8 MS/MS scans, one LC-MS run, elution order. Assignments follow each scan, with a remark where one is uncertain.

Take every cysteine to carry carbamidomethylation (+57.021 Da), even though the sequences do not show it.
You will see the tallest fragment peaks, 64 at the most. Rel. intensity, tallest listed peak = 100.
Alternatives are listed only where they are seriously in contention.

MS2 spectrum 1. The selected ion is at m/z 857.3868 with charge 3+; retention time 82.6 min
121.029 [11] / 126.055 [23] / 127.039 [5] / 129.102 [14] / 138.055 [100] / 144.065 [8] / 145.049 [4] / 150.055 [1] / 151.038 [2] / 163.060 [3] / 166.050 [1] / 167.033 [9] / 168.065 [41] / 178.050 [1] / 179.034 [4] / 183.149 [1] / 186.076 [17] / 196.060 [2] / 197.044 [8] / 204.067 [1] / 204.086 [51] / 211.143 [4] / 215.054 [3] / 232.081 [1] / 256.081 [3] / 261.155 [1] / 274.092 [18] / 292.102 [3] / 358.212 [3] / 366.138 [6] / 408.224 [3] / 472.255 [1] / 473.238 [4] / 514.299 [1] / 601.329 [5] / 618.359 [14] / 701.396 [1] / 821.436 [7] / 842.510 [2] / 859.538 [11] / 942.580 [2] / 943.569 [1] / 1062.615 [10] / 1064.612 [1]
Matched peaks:
| m/z | ion |
|---|---|
| 261.155 | y2 +NK |
| 408.224 | y3 +F |
| 618.359 | y5 +PL |
| 129.102 | y1-H2O |
| 601.329 | y5-NH3 |
| 138.055 | HexNAc fragment |
| 144.065 | HexNAc fragment |
| 168.065 | HexNAc-2H2O |
| 186.076 | HexNAc-H2O |
| 204.086 | HexNAc |
| 274.092 | NeuAc-H2O |
| 292.102 | NeuAc |
| 366.138 | HexHexNAc |
| 859.538 | Y0 |
| 1062.615 | Y1 |
| 183.149 | int. PL-CO |
| 211.143 | int. PL |
| 358.212 | int. PLF |
| 472.255 | int. PLFN |
Interpretation: LKPLFN(HexNAc3Hex5NeuAc1)K
Confidence in the match: 0.90

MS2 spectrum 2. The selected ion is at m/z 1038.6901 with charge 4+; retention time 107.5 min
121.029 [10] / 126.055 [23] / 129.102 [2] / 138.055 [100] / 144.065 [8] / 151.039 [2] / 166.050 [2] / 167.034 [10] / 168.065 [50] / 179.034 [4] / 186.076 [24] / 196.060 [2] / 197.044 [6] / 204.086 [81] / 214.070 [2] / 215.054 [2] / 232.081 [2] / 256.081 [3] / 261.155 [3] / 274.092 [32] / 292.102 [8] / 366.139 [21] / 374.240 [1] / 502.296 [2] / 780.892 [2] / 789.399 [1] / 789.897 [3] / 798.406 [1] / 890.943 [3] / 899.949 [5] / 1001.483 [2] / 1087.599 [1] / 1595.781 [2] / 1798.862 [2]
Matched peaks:
| m/z | ion |
|---|---|
| 261.155 | y2 +NK |
| 374.240 | y3 +I |
| 502.296 | y4 +Q |
| 1087.599 | y11 |
| 129.102 | y1-H2O |
| 138.055 | HexNAc fragment |
| 144.065 | HexNAc fragment |
| 168.065 | HexNAc-2H2O |
| 186.076 | HexNAc-H2O |
| 204.086 | HexNAc |
| 366.139 | HexHexNAc |
| 798.406 | Y0 2+ |
| 899.949 | Y1 2+ |
| 1001.483 | Y2 2+ |
| 1798.862 | Y1 |
Interpretation: EAGNHTSGAGLVQINK with an N-glycan of about 2556 Da, composition not settled
Confidence in the match: 0.90

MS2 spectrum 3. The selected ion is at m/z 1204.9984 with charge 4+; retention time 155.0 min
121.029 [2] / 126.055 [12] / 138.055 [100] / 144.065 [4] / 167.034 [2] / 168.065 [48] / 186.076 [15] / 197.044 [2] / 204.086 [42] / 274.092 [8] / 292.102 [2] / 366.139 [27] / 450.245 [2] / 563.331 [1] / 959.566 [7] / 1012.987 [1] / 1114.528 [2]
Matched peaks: none
Interpretation: no peptide assigned

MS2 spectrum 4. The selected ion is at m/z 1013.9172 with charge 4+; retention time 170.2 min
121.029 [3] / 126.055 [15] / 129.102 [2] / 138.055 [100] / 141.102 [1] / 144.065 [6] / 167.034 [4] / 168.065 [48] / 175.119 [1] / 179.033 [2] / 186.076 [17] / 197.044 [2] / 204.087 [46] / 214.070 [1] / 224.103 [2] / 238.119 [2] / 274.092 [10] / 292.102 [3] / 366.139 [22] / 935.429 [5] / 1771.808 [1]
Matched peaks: none
Interpretation: unidentified

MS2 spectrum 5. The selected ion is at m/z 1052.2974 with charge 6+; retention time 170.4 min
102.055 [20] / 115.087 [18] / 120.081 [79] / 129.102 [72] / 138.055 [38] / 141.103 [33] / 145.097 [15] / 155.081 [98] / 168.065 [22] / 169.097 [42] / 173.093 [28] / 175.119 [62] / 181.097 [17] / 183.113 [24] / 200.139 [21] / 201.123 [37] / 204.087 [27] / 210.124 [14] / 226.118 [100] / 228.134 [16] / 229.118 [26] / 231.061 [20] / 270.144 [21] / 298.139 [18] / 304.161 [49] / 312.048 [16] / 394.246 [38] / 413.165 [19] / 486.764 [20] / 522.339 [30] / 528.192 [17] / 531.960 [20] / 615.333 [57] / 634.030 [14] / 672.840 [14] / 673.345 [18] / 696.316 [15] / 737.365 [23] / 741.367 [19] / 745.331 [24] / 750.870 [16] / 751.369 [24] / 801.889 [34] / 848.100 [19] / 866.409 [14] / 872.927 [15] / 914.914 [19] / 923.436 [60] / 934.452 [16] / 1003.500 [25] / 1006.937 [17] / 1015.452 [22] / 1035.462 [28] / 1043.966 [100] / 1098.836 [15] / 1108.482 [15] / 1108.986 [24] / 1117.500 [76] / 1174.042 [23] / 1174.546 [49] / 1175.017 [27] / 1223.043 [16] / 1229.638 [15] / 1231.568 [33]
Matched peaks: none
Interpretation: unassigned

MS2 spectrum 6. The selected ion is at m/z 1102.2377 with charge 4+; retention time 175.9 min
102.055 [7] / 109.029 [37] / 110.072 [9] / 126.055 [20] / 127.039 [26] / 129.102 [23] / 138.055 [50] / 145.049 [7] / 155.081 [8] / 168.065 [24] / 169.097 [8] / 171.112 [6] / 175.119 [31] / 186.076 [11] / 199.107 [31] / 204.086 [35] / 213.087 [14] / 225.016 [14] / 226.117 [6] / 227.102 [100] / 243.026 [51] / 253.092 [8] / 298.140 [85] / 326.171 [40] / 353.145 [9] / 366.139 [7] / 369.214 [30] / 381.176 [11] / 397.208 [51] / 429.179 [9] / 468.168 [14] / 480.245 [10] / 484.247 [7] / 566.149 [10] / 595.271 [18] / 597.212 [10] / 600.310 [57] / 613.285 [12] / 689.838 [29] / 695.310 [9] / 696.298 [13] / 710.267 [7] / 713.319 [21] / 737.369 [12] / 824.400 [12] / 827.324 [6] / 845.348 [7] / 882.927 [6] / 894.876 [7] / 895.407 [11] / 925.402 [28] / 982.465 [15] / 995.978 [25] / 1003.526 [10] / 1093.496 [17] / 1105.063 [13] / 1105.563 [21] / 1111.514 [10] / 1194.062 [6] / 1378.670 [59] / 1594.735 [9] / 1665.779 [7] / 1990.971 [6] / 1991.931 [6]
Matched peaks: none
Interpretation: unknown

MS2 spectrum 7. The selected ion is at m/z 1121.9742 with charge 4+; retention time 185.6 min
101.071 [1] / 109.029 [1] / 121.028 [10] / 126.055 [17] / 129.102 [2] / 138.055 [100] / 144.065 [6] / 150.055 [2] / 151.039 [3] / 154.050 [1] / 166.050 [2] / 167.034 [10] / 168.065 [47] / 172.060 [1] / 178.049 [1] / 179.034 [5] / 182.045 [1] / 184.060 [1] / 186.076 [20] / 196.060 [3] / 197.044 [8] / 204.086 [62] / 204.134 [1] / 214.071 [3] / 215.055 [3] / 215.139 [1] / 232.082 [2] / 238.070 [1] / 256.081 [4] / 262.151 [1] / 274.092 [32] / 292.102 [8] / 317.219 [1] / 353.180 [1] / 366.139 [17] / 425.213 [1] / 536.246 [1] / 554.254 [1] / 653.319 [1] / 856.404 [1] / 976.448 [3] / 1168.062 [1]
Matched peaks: none
Interpretation: no reliable match

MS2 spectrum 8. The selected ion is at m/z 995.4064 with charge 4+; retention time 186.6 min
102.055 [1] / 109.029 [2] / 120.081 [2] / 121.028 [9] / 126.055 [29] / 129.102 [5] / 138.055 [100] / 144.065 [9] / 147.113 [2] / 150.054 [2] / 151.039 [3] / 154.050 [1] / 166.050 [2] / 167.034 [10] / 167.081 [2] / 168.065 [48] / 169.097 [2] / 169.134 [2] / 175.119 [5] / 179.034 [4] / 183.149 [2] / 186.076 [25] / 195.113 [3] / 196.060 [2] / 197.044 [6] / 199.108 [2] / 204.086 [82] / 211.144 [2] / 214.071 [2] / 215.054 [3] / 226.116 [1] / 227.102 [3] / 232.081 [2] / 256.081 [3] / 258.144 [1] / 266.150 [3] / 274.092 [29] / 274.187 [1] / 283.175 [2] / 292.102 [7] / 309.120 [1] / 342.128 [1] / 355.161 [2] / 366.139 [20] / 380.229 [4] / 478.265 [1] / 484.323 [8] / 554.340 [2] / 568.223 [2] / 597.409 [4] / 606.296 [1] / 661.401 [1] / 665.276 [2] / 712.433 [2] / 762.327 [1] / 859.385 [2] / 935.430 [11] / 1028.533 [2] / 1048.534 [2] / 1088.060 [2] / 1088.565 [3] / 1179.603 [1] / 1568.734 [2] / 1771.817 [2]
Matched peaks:
| m/z | ion |
|---|---|
| 147.113 | y1 +K |
| 606.296 | y5 |
| 935.430 | y8 +PTM |
| 1048.534 | y9 +L |
| 129.102 | y1-H2O |
| 258.144 | y2-H2O |
| 138.055 | HexNAc fragment |
| 144.065 | HexNAc fragment |
| 168.065 | HexNAc-2H2O |
| 186.076 | HexNAc-H2O |
| 204.086 | HexNAc |
| 274.092 | NeuAc-H2O |
| 292.102 | NeuAc |
| 366.139 | HexHexNAc |
| 1568.734 | Y0 |
| 1771.817 | Y1 |
| 183.149 | int. LP-CO |
| 199.108 | int. PT |
| 211.144 | int. LP |
| 102.055 | immonium E |
| 120.081 | immonium F |
Interpretation: AFN(HexNAc5Hex5NeuAc2)STLPTMAQMEK via the M+2 peak
Confidence in the match: 0.90

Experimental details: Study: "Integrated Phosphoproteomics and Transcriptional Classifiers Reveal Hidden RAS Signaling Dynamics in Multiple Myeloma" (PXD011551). Sample organism: Homo sapiens. Conditions of this sample: health: multiple myeloma; strain: MM.1S; extract: phosphopeptide enrichment (Fe3+-IMAC). The peptides come from proteins digested with trypsin. Instrument and fragmentation method: Q Exactive Plus, HCD.